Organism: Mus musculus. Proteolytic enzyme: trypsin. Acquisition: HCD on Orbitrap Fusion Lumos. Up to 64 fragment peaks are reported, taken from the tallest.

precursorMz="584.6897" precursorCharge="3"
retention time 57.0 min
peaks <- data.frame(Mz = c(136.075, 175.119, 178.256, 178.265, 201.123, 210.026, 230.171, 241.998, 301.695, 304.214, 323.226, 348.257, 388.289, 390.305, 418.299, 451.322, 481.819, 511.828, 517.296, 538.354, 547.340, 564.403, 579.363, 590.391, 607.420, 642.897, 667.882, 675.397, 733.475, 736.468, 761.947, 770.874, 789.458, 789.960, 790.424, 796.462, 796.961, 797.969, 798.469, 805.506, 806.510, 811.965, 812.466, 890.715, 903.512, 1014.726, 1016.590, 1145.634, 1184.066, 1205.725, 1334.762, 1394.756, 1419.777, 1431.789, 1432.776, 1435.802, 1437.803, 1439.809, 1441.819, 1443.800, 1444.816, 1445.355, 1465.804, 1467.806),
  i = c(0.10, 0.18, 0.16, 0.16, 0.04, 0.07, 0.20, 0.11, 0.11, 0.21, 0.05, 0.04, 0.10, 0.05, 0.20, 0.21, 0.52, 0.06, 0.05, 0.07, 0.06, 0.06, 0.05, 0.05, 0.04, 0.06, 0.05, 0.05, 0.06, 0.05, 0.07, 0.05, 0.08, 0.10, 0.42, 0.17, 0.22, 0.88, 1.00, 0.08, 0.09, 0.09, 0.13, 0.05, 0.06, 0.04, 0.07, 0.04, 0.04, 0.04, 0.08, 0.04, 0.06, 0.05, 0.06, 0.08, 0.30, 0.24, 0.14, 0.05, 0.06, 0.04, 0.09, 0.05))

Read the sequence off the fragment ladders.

The precursor at m/z 584.6897 with charge 3+ has a neutral mass of 1751.047 Da.

The y-ion series, read from the C-terminus, with a start of 19.018 (water plus a proton):
y1 175.119: +156.101 = R
y2 607.420: +432.301 = K(+304.21)
y3 736.468: +129.048 = E
y 1205.725: +469.257 = residues not identified by this step
y 1334.762: +129.037 = E
MH+ - last y ion: 417.29 = L/I with the terminal +304.21

The b series goes from the N-terminus, and its starting value is a proton (1.007):
b1 418.299: +417.292 = L/I with the terminal +304.21
b2 547.340: +129.041 = E
b3 675.397: +128.057 = Q
b4 790.424: +115.027 = D
b5 903.512: +113.088 = L/I
b6 1016.590: +113.078 = L/I
b7 1145.634: +129.044 = E
From: last b ion; to: whole peptide (MH+ - H2O); difference: 588.41 = possibly K(+304.21) + R

So the match is [+304.2071]-IEQDLLEK[+304.2071]R, and its mass works out to 1751.044 Da. The ladders do not distinguish L from I.

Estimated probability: 0.99
Annotated peaks: y5++ at 481.82, b4+ at 790.42, y2++ at 304.21, b1+ at 418.30, y1+ at 175.12, y8+ at 1334.76, b6+ at 1016.59, b2+ at 547.34, b5+ at 903.51, a1+ at 390.31, b3+ at 675.40, y3+ at 736.47, y8++ at 667.88, y2-NH3+ at 590.39, y7+ at 1205.73, y2+ at 607.42, b7+ at 1145.63